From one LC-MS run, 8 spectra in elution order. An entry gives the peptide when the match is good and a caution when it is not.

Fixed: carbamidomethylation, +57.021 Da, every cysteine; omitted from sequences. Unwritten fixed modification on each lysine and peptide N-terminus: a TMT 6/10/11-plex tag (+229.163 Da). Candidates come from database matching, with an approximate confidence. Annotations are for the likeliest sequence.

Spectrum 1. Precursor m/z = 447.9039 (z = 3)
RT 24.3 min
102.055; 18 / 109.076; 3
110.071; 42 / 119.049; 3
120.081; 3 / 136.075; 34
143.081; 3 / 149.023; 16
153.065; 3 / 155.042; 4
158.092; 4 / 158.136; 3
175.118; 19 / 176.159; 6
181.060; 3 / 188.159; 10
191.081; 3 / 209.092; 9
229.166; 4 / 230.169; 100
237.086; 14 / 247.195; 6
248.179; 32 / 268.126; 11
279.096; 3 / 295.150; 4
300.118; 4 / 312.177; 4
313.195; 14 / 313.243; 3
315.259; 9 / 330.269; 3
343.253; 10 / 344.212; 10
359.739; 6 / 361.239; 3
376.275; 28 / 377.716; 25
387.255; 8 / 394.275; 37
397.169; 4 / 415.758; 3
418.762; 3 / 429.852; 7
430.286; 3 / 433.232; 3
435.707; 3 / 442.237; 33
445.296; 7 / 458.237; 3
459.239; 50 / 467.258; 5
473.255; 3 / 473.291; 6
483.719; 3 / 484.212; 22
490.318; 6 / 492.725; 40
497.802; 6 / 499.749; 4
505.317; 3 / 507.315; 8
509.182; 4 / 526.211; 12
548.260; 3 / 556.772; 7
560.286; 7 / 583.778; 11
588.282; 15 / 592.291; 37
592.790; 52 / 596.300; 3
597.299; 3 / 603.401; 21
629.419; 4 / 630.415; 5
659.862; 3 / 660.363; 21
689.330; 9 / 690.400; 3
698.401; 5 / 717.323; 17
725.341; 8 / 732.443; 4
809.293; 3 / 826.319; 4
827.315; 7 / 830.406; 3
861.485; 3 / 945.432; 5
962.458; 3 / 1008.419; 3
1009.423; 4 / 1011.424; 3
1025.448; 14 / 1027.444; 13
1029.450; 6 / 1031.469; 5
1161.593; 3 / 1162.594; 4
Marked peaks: y1 = 376.275 | y2 = 490.318 | y3 = 603.401 | y4 2+ = 377.716 | y5 2+ = 442.237 | y6 2+ = 499.749 | b1 = 344.212 | b2 = 459.239 | b3 = 588.282 | y2-NH3 = 473.291 | y5-H2O 2+ = 433.232 | a3 = 560.286 | immonium E = 102.055 | intact tag = 230.169
Possible peptides:
1. NDEELNK and a sodium ion in place of a proton (+21.982 Da), position not fixed by the fragments (confidence 90%)

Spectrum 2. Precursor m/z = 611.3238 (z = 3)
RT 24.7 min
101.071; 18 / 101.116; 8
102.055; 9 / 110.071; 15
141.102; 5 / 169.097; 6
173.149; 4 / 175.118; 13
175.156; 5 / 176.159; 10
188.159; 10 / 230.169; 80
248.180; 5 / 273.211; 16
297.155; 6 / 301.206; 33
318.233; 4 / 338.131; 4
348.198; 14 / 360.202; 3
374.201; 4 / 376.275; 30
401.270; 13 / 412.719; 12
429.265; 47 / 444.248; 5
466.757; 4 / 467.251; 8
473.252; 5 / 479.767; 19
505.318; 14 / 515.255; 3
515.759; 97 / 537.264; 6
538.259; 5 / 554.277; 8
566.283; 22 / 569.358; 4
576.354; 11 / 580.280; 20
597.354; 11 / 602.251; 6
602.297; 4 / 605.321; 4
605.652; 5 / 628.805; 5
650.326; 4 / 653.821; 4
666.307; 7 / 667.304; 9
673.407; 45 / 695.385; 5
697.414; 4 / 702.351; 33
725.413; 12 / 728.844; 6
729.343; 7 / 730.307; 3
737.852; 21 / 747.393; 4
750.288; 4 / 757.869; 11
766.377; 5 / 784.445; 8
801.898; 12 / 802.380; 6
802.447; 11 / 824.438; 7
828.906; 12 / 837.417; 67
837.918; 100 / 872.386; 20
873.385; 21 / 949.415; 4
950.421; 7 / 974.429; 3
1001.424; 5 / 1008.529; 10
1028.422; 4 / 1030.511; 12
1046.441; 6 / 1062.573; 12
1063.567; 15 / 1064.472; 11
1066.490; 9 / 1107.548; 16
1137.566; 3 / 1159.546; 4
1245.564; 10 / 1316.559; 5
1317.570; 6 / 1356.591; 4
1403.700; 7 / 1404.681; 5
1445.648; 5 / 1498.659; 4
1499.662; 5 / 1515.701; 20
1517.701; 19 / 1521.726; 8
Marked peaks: -
Possible peptides: none found

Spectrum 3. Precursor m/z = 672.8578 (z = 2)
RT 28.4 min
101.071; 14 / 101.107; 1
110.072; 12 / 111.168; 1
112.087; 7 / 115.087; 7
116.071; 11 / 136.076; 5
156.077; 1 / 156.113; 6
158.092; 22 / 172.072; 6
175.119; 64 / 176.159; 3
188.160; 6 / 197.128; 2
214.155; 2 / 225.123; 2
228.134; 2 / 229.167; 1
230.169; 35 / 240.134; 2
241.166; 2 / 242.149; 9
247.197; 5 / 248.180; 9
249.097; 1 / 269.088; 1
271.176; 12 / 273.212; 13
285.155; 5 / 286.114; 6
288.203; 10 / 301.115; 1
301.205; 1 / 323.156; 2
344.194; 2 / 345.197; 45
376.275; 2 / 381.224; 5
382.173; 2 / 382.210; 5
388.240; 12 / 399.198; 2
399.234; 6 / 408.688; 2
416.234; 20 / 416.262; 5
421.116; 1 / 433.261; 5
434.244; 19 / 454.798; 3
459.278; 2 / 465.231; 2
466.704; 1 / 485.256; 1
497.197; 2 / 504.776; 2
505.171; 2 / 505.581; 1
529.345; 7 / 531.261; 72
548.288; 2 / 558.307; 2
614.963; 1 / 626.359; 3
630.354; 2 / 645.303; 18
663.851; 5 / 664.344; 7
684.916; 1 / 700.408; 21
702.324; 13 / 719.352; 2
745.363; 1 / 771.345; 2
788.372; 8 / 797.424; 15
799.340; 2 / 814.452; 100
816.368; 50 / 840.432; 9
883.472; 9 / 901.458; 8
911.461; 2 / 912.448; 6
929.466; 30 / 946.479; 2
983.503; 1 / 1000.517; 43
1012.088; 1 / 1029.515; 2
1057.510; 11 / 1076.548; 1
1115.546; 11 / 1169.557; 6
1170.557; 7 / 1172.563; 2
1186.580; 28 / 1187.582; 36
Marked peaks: y1 = 175.119 | y2 = 288.203 | y3 = 416.262 | y4 = 529.345 | y6 = 700.408 | y7 = 814.452 | y9 = 1000.517 | b1 = 345.197 | b2 = 416.234 | b3 = 531.261 | b4 = 645.303 | b5 = 702.324 | b6 = 816.368 | b8 = 1057.510 | y1-NH3 = 158.092 | y2-NH3 = 271.176 | y3-NH3 = 399.234 | y5-NH3 = 626.359 | y7-NH3 = 797.424 | y8-NH3 = 912.448 | b6-NH3 = 799.340 | a2 = 388.240 | a6 = 788.372 | a8 = 1029.515 | p-H2O 2+ = 663.851 | p-NH3 2+ = 664.344 | int(NG) = 172.072 | int(LQ-CO) = 214.155 | int(NL) = 228.134 | int(LQ) = 242.149 | int(GNL) = 285.155 | int(NGN) = 286.114 | int(AN(deam)N) = 301.115 | int(NGNL) = 399.198 | immonium Q = 101.071 | immonium R-NH3 = 112.087 | intact tag = 230.169
Possible peptides:
1. DAN(deam)NGNLQLR (confidence 99%)

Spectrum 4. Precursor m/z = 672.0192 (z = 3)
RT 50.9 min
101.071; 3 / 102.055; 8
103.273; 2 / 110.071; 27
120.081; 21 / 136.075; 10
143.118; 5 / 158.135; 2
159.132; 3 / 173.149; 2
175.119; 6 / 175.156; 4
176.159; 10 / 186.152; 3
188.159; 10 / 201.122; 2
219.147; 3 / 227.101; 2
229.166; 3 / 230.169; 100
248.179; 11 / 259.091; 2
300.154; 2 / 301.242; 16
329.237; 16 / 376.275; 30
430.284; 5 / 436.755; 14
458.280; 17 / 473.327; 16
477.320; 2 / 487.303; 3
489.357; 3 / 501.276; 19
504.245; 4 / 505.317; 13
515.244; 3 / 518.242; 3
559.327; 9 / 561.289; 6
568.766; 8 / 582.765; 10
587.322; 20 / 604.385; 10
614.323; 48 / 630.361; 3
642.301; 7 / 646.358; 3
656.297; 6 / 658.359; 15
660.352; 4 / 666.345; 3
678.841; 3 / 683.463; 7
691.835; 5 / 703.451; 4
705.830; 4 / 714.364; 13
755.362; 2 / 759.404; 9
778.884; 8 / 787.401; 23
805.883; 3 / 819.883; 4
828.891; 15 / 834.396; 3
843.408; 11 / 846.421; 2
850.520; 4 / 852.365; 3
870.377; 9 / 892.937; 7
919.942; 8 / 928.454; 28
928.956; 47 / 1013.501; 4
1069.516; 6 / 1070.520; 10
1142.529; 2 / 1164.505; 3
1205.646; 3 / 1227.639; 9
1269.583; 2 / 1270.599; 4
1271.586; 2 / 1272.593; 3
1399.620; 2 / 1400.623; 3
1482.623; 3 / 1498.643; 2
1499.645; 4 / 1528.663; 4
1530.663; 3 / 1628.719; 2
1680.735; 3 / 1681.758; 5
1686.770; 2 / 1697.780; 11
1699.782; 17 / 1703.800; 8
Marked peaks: y1 = 376.275 | y2 = 505.317 | y3 = 604.385 | y4 = 703.451 | y5 = 850.520 | y6 2+ = 501.276 | y8 = 1227.639 | y8 2+ = 614.323 | y9 2+ = 678.841 | y10 2+ = 714.364 | y11 2+ = 778.884 | y12 2+ = 843.408 | b1 = 329.237 | b2 = 458.280 | b3 = 587.322 | b4 = 658.359 | b5 = 787.401 | b7 = 1013.501 | y2-H2O = 487.303 | y12-H2O 2+ = 834.396 | a1 = 301.242 | a2 = 430.284 | a3 = 559.327 | a4 = 630.361 | a5 = 759.404 | p-NH3 3+ = 666.345 | immonium E = 102.055 | immonium F = 120.081 | intact tag = 230.169
Possible peptides:
1. VEEAEPEEFVVEK with a sodium ion in place of a proton (+21.982 Da); the site is not settled (confidence 90%)

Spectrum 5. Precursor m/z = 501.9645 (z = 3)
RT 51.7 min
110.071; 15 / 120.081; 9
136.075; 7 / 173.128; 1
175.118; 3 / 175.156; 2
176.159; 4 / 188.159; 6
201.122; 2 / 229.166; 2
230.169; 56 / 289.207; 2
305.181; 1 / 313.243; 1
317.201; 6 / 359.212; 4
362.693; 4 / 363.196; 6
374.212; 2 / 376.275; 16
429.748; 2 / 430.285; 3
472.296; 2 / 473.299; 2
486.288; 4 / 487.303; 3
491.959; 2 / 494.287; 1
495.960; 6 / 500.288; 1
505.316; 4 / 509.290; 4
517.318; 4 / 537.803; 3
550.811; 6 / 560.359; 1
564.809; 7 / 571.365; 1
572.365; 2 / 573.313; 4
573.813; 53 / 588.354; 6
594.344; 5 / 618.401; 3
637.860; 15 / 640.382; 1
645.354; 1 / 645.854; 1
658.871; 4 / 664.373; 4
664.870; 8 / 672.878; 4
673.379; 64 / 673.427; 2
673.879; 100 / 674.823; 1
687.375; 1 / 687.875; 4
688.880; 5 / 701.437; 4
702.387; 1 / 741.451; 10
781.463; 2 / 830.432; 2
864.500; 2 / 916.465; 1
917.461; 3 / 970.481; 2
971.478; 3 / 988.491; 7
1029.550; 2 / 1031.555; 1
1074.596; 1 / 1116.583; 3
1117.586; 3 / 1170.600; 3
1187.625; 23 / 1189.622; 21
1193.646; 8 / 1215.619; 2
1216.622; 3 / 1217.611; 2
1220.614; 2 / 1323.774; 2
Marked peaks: y1 = 376.275 | y3 = 640.382 | y6 2+ = 494.287 | y7 = 1074.596 | y7 2+ = 537.803 | y8 2+ = 594.344 | b1 = 317.201 | b2 = 430.285 | b3 = 517.318 | b4 = 588.354 | b5 = 701.437 | b6 = 864.500 | y2-H2O = 509.290 | a1 = 289.207 | a4 = 560.359 | p-H2O 3+ = 495.960 | immonium Y = 136.075 | intact tag = 230.169
Possible peptides:
1. SLSAIYLEK and a sodium ion in place of a proton (+21.982 Da), position not fixed by the fragments (confidence 40%)

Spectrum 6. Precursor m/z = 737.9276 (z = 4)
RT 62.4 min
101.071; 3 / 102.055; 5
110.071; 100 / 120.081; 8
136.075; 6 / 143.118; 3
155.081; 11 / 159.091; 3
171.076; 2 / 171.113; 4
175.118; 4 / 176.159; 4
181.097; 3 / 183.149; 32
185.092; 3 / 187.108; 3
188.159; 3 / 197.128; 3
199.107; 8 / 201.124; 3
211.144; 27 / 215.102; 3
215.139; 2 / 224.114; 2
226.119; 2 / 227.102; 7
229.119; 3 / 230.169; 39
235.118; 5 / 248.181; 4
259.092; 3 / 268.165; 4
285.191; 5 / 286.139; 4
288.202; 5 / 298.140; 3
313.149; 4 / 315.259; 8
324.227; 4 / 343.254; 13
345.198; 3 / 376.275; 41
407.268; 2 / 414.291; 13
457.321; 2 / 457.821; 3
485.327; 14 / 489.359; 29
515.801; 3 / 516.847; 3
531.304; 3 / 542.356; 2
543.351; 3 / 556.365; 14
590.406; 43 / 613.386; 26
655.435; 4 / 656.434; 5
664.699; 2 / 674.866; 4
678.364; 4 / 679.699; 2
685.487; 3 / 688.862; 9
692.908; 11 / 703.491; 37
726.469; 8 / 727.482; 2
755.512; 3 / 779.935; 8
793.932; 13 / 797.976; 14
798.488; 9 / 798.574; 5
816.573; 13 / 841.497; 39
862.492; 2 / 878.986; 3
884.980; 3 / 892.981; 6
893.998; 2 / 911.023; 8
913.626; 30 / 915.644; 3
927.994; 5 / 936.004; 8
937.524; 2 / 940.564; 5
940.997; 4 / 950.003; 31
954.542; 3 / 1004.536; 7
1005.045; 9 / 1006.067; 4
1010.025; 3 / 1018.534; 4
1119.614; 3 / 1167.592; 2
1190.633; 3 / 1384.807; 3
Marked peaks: -
Possible peptides: not identified

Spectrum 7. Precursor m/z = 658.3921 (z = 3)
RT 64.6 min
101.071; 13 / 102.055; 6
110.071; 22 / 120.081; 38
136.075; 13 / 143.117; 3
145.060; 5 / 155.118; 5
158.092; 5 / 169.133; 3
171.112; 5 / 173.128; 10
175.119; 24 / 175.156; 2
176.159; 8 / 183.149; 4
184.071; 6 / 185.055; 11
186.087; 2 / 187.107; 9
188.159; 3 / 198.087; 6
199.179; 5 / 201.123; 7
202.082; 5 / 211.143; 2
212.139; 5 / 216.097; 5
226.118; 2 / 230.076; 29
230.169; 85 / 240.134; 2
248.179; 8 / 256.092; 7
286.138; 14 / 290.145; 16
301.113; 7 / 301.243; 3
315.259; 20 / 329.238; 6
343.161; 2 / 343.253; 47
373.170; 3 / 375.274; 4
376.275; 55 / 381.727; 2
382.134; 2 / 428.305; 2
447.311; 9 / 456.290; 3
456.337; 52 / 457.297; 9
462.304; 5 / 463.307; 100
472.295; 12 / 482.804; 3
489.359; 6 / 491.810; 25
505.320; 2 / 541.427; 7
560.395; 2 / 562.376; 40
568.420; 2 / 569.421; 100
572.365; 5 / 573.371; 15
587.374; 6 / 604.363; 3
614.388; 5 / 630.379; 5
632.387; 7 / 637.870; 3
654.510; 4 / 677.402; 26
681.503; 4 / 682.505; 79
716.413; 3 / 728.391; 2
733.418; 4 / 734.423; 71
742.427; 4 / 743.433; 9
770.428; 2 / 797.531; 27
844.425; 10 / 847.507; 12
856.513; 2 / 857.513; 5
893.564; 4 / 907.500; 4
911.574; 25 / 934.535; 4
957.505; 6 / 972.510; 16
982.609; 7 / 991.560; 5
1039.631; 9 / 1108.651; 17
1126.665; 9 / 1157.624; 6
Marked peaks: y1 = 376.275 | y2 = 463.307 | y3 = 562.376 | y4 = 677.402 | y5 = 734.423 | y6 = 847.507 | y7 = 934.535 | y8 = 991.560 | b1 = 343.253 | b2 = 456.337 | b3 = 569.421 | b4 = 682.505 | b5 = 797.531 | b6 = 911.574 | b7 = 982.609 | b8 = 1039.631 | b9 = 1126.665 | y5-H2O = 716.413 | b6-H2O = 893.564 | b9-H2O = 1108.651 | a1 = 315.259 | a3 = 541.427 | a4 = 654.510 | int(LG-CO) = 143.117 | int(GS) = 145.060 | int(NA-CO) = 158.092 | int(LG) = 171.112 | int(SL-CO) = 173.128 | int(NA) = 186.087 | int(VS) = 187.107 | int(AGS-H2O) = 198.087 | int(SL) = 201.123 | int(N(deam)N-CO) = 202.082 | int(AGS) = 216.097 | int(N(deam)N) = 230.076 | int(LGD) = 286.138 | int(N(deam)NA) = 301.113 | int(IN(deam)N) = 343.161 | int(SLGD) = 373.170 | intact tag = 230.169
Possible peptides:
1. LLLIN(deam)NAGSLGDVSK (confidence 98%)

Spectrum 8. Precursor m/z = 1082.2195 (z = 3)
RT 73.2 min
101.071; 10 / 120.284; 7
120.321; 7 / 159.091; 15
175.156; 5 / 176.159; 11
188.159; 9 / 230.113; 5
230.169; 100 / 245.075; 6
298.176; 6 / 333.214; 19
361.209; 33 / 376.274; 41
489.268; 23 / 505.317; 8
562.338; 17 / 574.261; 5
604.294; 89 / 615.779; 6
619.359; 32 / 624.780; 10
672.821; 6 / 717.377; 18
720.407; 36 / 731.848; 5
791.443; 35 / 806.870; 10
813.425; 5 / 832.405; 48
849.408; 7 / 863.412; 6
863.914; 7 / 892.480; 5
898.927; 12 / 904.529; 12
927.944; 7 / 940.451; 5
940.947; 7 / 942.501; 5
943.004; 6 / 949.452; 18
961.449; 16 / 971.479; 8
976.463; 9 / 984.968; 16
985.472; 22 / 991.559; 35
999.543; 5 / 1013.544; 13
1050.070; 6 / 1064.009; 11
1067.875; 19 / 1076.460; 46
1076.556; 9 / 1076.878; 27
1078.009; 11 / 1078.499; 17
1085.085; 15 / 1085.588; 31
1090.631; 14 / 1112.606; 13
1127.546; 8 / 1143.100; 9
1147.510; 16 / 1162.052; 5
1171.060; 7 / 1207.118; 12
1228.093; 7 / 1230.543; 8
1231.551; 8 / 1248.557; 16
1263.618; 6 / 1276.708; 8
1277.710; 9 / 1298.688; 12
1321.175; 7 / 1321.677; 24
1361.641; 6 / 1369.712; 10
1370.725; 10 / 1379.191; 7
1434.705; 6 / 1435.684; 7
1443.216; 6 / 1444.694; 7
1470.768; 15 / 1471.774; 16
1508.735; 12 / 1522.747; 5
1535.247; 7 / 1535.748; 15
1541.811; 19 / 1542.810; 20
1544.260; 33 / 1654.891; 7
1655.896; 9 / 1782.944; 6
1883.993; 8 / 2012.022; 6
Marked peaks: -
Possible peptides: not identified

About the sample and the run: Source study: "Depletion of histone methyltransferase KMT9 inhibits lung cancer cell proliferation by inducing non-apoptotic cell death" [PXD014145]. The sample analysed here came from Homo sapiens. Cells lysed in RapiGest/HEPES, reduced (DTT), alkylated (iodoacetamide), two-step trypsin digestion, iST desalting, TMT-10plex labelling, high-pH reversed-phase fractionation; nanoLC C18 on Q Exactive Plus, DDA top-10. Recorded for this sample: strain: A549; material: cells; time: 3 days after transfection; medium: DMEM with 10% fetal calf serum; mixed conditions: siControl and siKMT9alpha knock-down, 4 replicates each. Enzymatic digestion was performed using trypsin. The fragmentation method was HCD.